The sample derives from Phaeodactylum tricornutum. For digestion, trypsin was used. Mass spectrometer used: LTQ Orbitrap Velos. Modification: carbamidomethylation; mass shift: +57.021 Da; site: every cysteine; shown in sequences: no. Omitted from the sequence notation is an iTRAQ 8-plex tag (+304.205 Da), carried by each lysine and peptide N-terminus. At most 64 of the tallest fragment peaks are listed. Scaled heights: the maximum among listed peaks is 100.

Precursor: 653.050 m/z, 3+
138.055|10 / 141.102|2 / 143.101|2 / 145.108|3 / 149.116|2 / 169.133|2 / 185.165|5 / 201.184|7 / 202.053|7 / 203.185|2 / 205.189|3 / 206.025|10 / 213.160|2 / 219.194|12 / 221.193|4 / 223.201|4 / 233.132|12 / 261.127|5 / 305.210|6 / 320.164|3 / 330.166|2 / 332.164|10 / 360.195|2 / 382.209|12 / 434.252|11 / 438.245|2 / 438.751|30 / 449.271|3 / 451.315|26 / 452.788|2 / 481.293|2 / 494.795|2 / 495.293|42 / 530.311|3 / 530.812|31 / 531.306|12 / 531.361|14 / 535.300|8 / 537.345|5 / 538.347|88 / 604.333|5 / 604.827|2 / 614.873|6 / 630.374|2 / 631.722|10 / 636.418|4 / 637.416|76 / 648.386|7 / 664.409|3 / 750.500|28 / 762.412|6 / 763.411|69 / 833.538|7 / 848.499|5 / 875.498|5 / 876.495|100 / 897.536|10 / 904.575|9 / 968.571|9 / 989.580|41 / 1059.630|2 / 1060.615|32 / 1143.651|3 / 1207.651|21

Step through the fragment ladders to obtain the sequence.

Precursor m/z 653.050, charge 3+, neutral mass 1956.128 Da.

y ladder (C-terminus first), start = water + proton (19.018):
y1 451.315: +432.297 = K(+304.21)
y2 538.347: +87.032 = S
y3 637.416: +99.069 = V
y4 750.500: +113.084 = L/I
y5 897.536: +147.036 = M(+15.99)
y6 968.571: +71.035 = A
Step from the final y ion to the whole peptide (MH+): 988.56 = a stretch that the mass alone does not identify

b series read N-terminus first; origin at a proton (1.007):
b1 434.252: +433.245 = E with the terminal +304.21
b2 535.300: +101.048 = T
b3 648.386: +113.086 = L/I
b4 763.411: +115.025 = D
b5 876.495: +113.084 = L/I
b6 989.580: +113.085 = L/I
b7 1060.615: +71.035 = A
b8 1207.651: +147.036 = M(+15.99)

The matched peptide reads ETIDLIAM(ox)IVSK and has a calculated mass of 1956.143 Da. The steps do not tell L from I, so the letters chosen there are not shown by the ladders.

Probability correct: 0.99
Annotated peaks:
451.315,y1
538.347,y2
637.416,y3
750.500,y4
897.536,y5
449.271,y5^2
968.571,y6
434.252,b1
535.300,b2
648.386,b3
763.411,b4
876.495,b5
989.580,b6
1060.615,b7
1207.651,b8
833.538,y5-CH4SO
904.575,y6-CH4SO
630.374,b3-H2O
1143.651,b8-CH4SO
848.499,a5
631.722,precursor-CH4SO^3
185.165,internal IV-CO
213.160,internal IV
233.132,internal M(ox)I-CO
261.127,internal M(ox)I
330.166,internal TID
332.164,internal IAM(ox)
360.195,internal M(ox)IV
305.210,tag ion